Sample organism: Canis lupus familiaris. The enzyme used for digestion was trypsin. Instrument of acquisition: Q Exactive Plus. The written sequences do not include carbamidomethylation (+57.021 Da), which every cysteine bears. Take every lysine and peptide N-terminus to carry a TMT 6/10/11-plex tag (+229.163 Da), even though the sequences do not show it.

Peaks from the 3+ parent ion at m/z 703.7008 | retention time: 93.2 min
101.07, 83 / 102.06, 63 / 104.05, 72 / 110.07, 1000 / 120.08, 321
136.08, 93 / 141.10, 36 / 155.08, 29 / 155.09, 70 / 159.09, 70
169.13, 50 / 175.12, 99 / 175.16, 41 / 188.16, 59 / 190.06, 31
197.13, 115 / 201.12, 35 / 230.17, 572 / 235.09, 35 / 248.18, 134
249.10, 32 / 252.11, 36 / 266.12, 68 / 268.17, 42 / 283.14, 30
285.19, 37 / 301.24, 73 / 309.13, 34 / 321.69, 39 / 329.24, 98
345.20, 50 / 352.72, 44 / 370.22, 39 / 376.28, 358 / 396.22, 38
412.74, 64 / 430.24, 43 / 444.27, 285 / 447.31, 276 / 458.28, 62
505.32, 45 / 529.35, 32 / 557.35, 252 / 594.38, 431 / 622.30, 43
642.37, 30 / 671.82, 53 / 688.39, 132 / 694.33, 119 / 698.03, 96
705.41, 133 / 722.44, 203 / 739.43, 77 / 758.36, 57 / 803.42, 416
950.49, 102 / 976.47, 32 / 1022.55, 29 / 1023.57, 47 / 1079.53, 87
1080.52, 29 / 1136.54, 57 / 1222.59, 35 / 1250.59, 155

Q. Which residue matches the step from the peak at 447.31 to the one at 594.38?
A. Between the peaks lies a gap of 147.07, matching phenylalanine (F), for which the residue mass is 147.07.

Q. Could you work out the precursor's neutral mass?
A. The calculation (m/z − 1.00728) × 3 returns 2108.081 Da.

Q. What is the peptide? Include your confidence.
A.
  VDLMDFEGNHQFAK - 99%

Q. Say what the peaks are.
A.
- immonium H, 110.07
- intact tag, 230.17
- y3+, 594.38
- b5+, 803.42
- y1+, 376.28
- immonium F, 120.08
- b2+, 444.27
- y2+, 447.31
- b3+, 557.35
- y4+, 722.44
- b9+, 1250.59
- y4-NH3+, 705.41
- b4+, 688.39
- b10++, 694.33
- b6+, 950.49
- b1+, 329.24
- precursor-NH3+++, 698.03
- b7+, 1079.53
- immonium Q, 101.07
- a1+, 301.24
- immonium M, 104.05
- internal-HQ, 266.12
- immonium E, 102.06
- b8+, 1136.54
- b11++, 758.36
- internal-NH, 252.11
- internal-GNH, 309.13

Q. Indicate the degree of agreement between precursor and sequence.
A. The m/z should be 703.6995 in theory, so the error is +1.9 ppm.